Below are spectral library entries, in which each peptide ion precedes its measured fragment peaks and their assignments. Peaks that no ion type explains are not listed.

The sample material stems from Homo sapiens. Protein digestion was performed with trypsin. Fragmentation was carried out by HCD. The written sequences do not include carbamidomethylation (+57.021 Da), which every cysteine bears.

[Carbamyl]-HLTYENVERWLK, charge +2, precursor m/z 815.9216
129.103	17	y1-H2O
136.076	16	imm Y
147.113	23	y1
153.077	27	a1
181.072	42	b1
294.156	38	b2
395.206	14	b3
602.378	15	y4
725.890	15	y11^2
731.422	15	y5
807.409	69	p-NH3^2
1073.579	32	y8
1236.638	53	y9
1319.679	14	y10-H2O
1337.685	100	y10
1450.769	46	y11
Confidence: almost certain